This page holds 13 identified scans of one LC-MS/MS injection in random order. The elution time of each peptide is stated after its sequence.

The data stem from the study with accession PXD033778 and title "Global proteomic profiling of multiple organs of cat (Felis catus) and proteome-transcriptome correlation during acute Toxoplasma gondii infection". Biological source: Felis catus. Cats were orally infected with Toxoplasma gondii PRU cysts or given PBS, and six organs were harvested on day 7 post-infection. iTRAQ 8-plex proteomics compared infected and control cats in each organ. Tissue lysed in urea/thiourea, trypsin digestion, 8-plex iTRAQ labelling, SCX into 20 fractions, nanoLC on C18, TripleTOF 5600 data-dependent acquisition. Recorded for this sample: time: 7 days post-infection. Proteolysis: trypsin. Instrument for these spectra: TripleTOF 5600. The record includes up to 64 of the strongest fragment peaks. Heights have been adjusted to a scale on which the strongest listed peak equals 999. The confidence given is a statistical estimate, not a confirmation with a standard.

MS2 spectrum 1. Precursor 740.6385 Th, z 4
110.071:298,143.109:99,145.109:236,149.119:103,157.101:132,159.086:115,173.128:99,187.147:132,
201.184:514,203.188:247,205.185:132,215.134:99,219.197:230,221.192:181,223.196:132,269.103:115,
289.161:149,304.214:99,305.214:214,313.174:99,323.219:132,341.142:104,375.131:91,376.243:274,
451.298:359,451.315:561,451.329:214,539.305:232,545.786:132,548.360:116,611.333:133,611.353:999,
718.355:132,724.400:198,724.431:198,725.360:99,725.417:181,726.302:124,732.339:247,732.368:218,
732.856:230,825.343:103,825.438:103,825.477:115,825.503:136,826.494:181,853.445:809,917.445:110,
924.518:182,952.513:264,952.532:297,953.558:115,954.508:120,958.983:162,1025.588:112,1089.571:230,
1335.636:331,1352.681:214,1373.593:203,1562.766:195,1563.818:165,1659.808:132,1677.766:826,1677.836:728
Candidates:
1) [+304.2054]-AYWQVHMDQVDVGTSLTLC[+57.0215]K[+304.2054] (99%)
Assignments: 110.07 immonium H, 269.10 internal HM, 375.13 internal MDQ, 376.24 b1, 451.32 y1, 539.31 b2, 611.35 y2, 724.43 y3, 825.48 y4, 853.45 b4, 917.45 b13^2, 924.52 a5, 952.51 b5, 1025.59 y6, 1089.57 b6, 1335.64 b8, 1562.77 b10, 1677.77 b11
RT (min): 41.5

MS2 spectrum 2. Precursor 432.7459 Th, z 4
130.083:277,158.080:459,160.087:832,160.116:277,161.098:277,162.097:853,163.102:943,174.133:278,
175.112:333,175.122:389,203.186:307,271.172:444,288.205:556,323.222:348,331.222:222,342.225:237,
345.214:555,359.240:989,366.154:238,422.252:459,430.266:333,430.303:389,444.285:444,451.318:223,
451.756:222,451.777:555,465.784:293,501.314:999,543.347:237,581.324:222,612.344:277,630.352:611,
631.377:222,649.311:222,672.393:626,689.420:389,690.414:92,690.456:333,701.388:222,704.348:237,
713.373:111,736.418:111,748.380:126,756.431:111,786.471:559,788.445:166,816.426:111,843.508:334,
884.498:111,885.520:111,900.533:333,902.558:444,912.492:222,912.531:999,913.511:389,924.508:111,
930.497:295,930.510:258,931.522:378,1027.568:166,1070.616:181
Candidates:
1) [+304.2054]-RVEPGSPAEAAALR (99%)
Assignments: 175.12 y1, 271.17 y2-NH3, 288.21 y2, 345.21 b3^2, 359.24 y3, 422.25 b5^2, 501.31 y5, 543.35 b2-NH3, 612.34 y6-H2O, 630.35 y6, 672.39 b3-NH3, 689.42 b3, 701.39 y7, 786.47 b4, 843.51 b5, 912.53 b6-H2O, 913.51 b6-NH3, 1027.57 b7
RT (min): 21.1

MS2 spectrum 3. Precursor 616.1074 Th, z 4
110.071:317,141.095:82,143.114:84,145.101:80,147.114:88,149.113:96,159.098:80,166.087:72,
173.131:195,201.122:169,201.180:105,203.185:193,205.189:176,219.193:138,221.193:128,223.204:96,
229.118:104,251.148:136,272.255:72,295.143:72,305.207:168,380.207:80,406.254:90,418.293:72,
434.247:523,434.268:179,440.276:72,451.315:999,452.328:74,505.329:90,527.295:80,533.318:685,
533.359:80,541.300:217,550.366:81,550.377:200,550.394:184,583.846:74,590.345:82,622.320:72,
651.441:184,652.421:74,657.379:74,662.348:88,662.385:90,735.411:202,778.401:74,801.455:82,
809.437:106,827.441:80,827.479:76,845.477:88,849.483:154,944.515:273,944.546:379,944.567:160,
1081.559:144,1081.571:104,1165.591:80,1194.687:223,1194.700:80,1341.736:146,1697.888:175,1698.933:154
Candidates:
1) [+304.2054]-EVPNTVHLFQLDITVK[+304.2054] (99%)
Assignments: 110.07 immonium H, 201.12 internal TV, 229.12 internal LD, 406.25 a1, 434.25 b1, 440.28 y5^2, 451.32 y1, 505.33 a2, 533.32 b2, 533.36 y2-NH3, 541.30 b7^2, 550.39 y2, 651.44 y3, 735.41 b10^2, 827.44 b5-H2O, 845.48 b5, 944.55 b6, 1194.69 b8, 1341.74 b9, 1697.89 b12
RT (min): 45.1

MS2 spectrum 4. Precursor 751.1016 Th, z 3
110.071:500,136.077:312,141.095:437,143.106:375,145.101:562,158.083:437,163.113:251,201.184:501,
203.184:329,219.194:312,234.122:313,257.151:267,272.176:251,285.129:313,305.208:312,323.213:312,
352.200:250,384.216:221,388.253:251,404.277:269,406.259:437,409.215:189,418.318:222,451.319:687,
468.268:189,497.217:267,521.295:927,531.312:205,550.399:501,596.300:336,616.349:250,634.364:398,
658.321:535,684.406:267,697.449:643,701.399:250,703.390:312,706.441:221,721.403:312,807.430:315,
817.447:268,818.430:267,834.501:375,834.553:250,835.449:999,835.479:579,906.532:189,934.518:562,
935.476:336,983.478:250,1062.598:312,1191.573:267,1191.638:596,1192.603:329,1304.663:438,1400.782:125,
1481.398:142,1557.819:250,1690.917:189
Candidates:
1) [+304.2054]-TDLSNVQELLHFVK[+304.2054] (99%)
Assignments: 110.07 immonium H, 406.26 b1, 451.32 y1, 521.30 b2, 616.35 b3-H2O, 634.36 b3, 697.45 y3, 703.39 b4-H2O, 721.40 b4, 817.45 b5-H2O, 818.43 b5-NH3, 834.50 y4, 835.45 b5, 934.52 b6, 1191.64 b8, 1400.78 b10-NH3
RT (min): 48.1

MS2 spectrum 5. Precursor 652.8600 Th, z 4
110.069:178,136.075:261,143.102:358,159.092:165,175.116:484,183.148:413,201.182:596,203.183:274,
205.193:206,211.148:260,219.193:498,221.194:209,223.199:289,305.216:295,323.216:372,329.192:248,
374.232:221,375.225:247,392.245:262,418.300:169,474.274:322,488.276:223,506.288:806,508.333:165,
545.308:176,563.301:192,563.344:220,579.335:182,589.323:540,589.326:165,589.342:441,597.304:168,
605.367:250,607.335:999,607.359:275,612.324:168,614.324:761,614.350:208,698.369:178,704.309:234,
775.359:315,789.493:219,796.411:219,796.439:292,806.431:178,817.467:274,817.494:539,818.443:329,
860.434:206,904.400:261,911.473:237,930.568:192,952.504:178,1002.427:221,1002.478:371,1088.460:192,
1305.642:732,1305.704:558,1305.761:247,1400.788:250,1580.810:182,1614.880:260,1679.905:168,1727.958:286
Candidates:
1) [+304.2054]-SNTPILVDGK[+304.2054]DVM[+15.9949]PEVNR (99%)
Assignments: 175.12 y1, 392.25 b1, 488.28 b2-H2O, 506.29 b2, 579.34 a3, 589.33 b3-H2O, 597.30 y5-NH3, 607.34 b3, 614.32 y5, 817.47 b5, 817.49 b10^2, 860.43 y7, 930.57 b6, 1400.79 y10-CH4SO, 1614.88 y12-CH4SO, 1727.96 y13-CH4SO
RT (min): 29.4

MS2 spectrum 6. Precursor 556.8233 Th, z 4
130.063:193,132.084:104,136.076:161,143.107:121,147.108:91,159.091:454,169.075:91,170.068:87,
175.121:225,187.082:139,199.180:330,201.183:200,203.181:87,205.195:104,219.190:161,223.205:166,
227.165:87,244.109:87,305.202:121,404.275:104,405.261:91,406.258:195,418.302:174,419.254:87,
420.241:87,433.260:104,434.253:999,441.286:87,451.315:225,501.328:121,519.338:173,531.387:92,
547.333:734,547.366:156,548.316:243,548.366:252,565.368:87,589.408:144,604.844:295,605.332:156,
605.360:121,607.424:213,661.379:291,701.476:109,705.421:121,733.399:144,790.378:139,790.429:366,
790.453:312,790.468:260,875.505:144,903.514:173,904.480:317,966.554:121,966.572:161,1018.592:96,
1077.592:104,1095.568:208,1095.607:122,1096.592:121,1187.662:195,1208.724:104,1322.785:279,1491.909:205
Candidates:
1) [+304.2054]-ELWGLLIEETEK[+304.2054]R (99%)
Assignments: 159.09 immonium W, 175.12 y1, 406.26 a1, 419.25 y4^2, 420.24 y11^4, 434.25 b1, 519.34 a2, 547.33 b2, 589.41 y2-H2O, 604.84 y7^2, 607.42 y2, 661.38 y8^2, 705.42 a3, 790.43 b4, 903.51 b5, 966.55 y5, 1077.59 y6-H2O, 1095.61 y6
RT (min): 49.8

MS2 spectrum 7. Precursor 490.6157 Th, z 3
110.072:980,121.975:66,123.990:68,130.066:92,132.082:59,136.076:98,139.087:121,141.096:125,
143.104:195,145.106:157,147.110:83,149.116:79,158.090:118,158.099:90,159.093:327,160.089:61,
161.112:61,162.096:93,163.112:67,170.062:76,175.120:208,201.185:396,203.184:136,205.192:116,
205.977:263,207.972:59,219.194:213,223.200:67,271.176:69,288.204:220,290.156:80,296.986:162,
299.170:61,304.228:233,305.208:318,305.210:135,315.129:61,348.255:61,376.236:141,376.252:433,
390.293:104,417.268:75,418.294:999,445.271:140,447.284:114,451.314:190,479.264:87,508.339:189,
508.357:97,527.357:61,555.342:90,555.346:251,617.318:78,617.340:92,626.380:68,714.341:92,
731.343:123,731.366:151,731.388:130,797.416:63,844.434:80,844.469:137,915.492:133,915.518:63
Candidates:
1) [+304.2054]-LHAINAEEIR (99%)
Assignments: 110.07 immonium H, 158.09 y1-NH3, 175.12 y1, 271.18 y2-NH3, 288.20 y2, 299.17 internal AIN, 305.21 tag ion, 315.13 internal NAE, 418.29 b1, 527.36 a2, 555.35 b2, 617.32 y5, 714.34 y6-NH3, 731.37 y6, 915.49 y8
RT (min): 26.8

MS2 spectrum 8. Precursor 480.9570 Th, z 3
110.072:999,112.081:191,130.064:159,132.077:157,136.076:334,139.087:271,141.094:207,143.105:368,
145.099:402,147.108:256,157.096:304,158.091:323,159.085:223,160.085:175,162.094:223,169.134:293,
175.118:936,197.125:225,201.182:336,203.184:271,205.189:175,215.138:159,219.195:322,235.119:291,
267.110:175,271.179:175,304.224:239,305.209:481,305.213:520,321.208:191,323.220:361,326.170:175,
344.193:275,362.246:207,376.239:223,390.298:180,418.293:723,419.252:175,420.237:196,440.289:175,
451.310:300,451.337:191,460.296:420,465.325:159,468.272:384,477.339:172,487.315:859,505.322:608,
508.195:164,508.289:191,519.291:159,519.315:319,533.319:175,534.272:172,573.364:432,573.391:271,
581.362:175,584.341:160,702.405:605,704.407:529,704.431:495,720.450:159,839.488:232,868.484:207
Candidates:
1) [+304.2054]-LSPHELTALR (99%)
Assignments: 110.07 immonium H, 158.09 y1-NH3, 175.12 y1, 271.18 y2-NH3, 305.21 tag ion, 390.30 a1, 418.29 b1, 420.24 y7^2, 460.30 y4, 477.34 a2, 487.32 b2-H2O, 505.32 b2, 573.36 y5, 702.41 y6, 839.49 y7, 868.48 b5
RT (min): 30.1

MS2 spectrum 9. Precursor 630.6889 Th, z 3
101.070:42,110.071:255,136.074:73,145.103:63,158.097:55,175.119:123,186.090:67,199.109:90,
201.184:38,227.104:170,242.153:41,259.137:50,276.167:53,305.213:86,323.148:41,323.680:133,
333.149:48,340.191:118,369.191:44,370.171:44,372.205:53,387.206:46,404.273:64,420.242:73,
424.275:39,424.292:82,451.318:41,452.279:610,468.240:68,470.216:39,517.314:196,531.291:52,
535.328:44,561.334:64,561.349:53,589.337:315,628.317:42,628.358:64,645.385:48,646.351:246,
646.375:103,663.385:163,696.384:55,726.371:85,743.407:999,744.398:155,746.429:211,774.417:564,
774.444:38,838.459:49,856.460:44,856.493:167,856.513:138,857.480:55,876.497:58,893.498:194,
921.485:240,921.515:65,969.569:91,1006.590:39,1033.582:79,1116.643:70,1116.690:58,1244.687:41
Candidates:
1) [+304.2054]-FHGQFLLPELQTR (99%)
Assignments: 101.07 immonium Q, 110.07 immonium H, 175.12 y1, 199.11 internal PE-CO, 227.10 internal PE, 259.14 y2-NH3, 276.17 y2, 305.21 tag ion, 323.68 b3^2, 372.21 y6^2, 387.21 y3-NH3, 420.24 y7-NH3^2, 424.29 a1, 452.28 b1, 468.24 internal PELQ, 470.22 internal HGQF, 517.31 y4, 561.35 a2, 589.34 b2, 628.36 b3-H2O, 646.35 b3, 726.37 y6-NH3, 743.41 y6, 774.42 b4, 856.49 y7, 921.49 b5, 969.57 y8, 1116.64 y9, 1244.69 b8
RT (min): 41.6

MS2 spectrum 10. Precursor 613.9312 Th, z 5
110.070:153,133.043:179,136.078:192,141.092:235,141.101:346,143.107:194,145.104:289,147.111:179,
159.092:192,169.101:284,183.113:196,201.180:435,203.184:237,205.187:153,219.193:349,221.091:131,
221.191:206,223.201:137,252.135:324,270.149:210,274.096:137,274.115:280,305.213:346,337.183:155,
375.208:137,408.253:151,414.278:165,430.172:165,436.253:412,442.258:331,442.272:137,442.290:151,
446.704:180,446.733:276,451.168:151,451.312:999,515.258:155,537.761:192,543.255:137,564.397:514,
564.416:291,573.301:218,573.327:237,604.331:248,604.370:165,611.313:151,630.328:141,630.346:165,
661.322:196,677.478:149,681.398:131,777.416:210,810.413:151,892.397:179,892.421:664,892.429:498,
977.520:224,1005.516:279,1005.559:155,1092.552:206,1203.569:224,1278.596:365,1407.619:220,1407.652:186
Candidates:
1) [+304.2054]-HMGFDISEGEVTAPAPATC[+57.0215]LILK[+304.2054] (99%)
Assignments: 110.07 immonium H, 133.04 immonium C(cam), 305.21 tag ion, 337.18 internal APAP, 414.28 a1, 430.17 internal PATC[+57.0215], 442.27 b1, 451.31 y1, 537.76 b7-H2O^2, 543.26 internal PATC[+57.0215]L, 564.40 y2, 573.30 b2, 630.33 b3, 677.48 y3, 777.42 b4, 892.43 b5, 977.52 a6, 1005.52 b6, 1092.55 b7, 1203.57 b8-H2O, 1278.60 b9, 1407.65 b10
RT (min): 42.5

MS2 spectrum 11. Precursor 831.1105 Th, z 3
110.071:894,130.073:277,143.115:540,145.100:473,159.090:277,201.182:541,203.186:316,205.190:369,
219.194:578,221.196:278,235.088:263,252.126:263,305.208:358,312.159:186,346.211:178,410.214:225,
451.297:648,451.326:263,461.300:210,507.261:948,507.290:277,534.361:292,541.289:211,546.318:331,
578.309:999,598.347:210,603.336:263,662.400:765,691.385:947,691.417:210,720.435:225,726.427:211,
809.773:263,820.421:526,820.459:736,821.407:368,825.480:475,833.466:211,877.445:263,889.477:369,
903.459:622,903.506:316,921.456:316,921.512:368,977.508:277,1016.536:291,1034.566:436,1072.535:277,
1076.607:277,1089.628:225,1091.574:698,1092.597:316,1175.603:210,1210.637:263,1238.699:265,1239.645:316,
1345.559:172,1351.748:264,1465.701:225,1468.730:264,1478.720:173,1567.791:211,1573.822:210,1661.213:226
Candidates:
1) [+304.2054]-SDALETLGFLNHYQM[+15.9949]K[+304.2054] (99%)
Assignments: 110.07 immonium H, 451.33 y1, 578.31 b3, 598.35 y2, 691.39 b4, 726.43 y3, 809.77 precursor-CH4SO^3, 820.42 b5, 825.48 y4-CH4SO, 889.48 y4, 903.46 b6-H2O, 1016.54 b7-H2O, 1034.57 b7, 1091.57 b8, 1351.75 b10
RT (min): 42.8

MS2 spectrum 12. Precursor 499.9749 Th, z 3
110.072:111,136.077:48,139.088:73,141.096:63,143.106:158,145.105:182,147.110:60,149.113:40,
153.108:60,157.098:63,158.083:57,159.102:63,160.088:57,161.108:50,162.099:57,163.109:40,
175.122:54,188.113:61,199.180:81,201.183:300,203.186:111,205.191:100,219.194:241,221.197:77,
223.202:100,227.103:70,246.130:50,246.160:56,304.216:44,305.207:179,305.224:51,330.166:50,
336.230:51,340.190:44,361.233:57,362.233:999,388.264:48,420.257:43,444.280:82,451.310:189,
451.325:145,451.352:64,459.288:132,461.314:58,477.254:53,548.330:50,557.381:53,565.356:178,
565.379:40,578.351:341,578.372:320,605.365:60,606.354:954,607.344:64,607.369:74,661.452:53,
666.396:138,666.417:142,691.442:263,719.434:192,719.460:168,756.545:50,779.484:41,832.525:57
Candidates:
1) [+304.2054]-GPFLITNK[+304.2054] (99%)
Assignments: 362.23 b1, 451.33 y1, 459.29 b2, 548.33 y2-NH3, 565.36 y2, 578.35 a3, 606.35 b3, 666.42 y3, 691.44 a4, 719.43 b4, 779.48 y4, 832.53 b5
RT (min): 32.1

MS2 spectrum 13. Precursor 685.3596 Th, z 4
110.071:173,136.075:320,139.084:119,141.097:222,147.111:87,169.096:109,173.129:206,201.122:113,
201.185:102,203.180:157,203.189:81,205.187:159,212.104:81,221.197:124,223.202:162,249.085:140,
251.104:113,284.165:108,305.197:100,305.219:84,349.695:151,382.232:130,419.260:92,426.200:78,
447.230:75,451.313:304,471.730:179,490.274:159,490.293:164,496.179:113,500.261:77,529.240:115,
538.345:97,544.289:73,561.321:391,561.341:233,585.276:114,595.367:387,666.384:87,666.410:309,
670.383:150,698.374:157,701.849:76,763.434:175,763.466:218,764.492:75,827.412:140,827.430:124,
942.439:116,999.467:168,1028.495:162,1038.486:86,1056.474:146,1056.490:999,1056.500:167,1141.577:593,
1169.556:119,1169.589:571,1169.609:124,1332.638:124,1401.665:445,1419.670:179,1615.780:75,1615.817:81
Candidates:
1) [+304.2054]-NAAHEDGGIYSLTVENPAGSK[+304.2054] (99%)
Assignments: 110.07 immonium H, 136.08 immonium Y, 169.10 internal PA, 173.13 internal SL-CO, 201.12 internal SL, 251.10 internal YS, 349.70 b4^2, 382.23 y5^2, 419.26 b1, 451.31 y1, 471.73 b6^2, 490.29 b2, 538.35 y2, 544.29 b3-NH3, 561.32 b3, 595.37 y3, 666.41 y4, 698.37 b4, 763.47 y5, 827.43 b5, 942.44 b6, 999.47 b7, 1028.50 b17-NH3^2, 1038.49 b8-H2O, 1056.50 b8, 1141.58 a9, 1169.59 b9, 1332.64 b10, 1401.67 b11-H2O, 1419.67 b11, 1615.82 b13-H2O
RT (min): 30.3